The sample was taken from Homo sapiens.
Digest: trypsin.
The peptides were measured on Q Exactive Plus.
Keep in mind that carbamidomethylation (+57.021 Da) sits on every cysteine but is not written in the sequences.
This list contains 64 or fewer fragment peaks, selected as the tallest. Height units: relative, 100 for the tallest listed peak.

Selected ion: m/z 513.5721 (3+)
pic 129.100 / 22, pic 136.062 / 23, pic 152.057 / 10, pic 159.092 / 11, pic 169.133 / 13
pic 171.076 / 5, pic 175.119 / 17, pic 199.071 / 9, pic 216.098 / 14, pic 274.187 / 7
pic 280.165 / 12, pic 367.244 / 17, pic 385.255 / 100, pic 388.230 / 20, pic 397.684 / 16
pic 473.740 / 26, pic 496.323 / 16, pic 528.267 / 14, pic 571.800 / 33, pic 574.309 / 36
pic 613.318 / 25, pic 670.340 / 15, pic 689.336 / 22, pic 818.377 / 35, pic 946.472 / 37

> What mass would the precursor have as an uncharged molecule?
Computed: 1537.694 Da. Method: (m/z − 1.00728) × 3.

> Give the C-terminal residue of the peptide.
R, arginine.

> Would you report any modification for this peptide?
Yes, phosphorylation on T3.

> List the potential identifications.
1. TNT(+79.97)PVKEDWNVR (confidence 0.99)

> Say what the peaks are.
159.092 = Imm-W, 175.119 = y1, 199.071 = b2-NH3, 216.098 = b2, 274.187 = y2, 388.230 = y3, 473.740 = y7++, 571.800 = y9++, 574.309 = y4, 613.318 = y10-H3PO4++, 670.340 = y11-H3PO4++, 689.336 = y5, 818.377 = y6, 946.472 = y7

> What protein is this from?
General transcription factor II-I (GTF2I, P78347), residues 556 to 567.

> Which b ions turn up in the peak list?
b2.

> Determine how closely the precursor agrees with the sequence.
The m/z should be 513.5715 in theory, so the error is +1.2 ppm.